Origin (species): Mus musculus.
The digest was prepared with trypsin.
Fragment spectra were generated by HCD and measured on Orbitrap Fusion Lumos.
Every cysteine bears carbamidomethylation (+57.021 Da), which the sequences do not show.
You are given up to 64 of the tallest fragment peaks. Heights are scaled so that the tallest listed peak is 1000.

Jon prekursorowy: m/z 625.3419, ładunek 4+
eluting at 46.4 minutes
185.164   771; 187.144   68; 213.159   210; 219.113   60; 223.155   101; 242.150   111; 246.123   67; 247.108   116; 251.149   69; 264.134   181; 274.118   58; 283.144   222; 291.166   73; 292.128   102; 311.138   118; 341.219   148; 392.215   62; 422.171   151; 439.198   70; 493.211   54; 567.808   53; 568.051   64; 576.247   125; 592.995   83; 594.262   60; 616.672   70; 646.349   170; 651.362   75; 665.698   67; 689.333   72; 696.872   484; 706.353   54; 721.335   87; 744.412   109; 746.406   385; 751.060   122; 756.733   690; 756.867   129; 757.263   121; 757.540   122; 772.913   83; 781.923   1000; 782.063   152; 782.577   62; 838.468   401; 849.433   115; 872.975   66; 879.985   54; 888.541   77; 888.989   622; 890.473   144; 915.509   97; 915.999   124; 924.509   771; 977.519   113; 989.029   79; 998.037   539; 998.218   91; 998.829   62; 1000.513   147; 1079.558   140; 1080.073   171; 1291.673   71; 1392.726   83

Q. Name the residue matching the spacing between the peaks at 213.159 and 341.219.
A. The residue matching the gap of 128.060 is glutamine (Q), residue mass 128.059.

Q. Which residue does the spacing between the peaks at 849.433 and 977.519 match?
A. The gap comes to 128.086. The residue that fits is lysine (K), residue mass 128.095.

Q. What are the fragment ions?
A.
291.17,y3 +SGK
392.22,y4 +T
721.34,y7 +EEA
849.43,y8 +K
977.52,y9 +K
1291.67,y12 +GEK
646.35,y12(2+)
1392.73,y13 +T
696.87,y13(2+)
746.41,y14(2+) +V
781.92,y15(2+) +A
838.47,y16(2+) +I
888.99,y17(2+) +T
593.00,y17(3+)
924.51,y18(2+) +A
616.67,y18(3+)
998.04,y19(2+) +F
665.70,y19(3+)
1079.56,y20(2+) +Y
213.16,b2 +VI
341.22,b3 +Q
772.91,y15-H2O(2+)
879.99,y17-H2O(2+)
915.51,y18-H2O(2+)
916.00,y18-NH3(2+)
989.03,y19-H2O(2+)
185.16,a2
219.11,internal FA
242.15,internal IQ
264.13,internal QY-CO
283.14,internal YF-CO
292.13,internal QY
311.14,internal YF
439.20,internal QYF

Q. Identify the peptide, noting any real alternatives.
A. VIQYFATIAVTGEKKKEEATSGK
Reliability: very high
Also possible: -

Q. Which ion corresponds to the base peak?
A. m/z 781.923 is due to y15(2+), that is, the last 15 residues (AVTGEKKKEEATSGK), charge 2+.

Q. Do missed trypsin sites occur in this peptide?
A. The enzyme failed to cut after K14, K15 and K16, giving a count of 3.

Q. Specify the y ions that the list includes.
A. y3, y4, y7, y8, y9, y12, y13, y14, y15, y16, y17, y18, y19 and y20.

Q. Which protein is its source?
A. Myosin-1 (Myh1, Q5SX40), residues 192 to 214.